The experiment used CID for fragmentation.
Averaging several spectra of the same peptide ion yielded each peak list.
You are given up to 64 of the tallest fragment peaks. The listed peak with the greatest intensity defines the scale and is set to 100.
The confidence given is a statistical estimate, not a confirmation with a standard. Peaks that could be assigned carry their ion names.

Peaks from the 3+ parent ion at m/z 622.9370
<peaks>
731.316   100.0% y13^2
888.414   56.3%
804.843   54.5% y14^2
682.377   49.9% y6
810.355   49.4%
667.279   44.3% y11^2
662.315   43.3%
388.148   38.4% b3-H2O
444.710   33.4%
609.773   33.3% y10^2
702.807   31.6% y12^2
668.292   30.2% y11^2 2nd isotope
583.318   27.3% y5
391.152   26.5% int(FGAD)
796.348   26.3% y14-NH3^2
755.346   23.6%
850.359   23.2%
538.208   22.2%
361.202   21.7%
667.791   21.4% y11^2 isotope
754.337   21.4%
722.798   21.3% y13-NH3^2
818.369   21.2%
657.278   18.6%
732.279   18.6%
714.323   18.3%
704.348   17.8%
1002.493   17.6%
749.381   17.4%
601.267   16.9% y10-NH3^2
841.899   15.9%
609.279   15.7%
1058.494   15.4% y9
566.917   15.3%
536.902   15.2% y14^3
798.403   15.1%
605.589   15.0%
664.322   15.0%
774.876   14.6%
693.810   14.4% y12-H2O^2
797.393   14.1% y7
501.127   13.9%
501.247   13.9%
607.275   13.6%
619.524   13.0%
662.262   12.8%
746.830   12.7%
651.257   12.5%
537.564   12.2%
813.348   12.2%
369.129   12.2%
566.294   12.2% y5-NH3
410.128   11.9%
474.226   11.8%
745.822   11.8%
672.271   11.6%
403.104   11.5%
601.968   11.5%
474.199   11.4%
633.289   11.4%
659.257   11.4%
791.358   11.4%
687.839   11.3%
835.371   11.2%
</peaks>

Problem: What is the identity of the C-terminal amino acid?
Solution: Lysine, K.

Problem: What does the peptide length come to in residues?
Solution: Number of residues: 16.

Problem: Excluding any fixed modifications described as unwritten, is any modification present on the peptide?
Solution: Yes. Modification entry: carbamidomethylation on C7.

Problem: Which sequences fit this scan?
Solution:
1. EEFGADC[Carbamidomethyl]NFDVHDAIK, 99%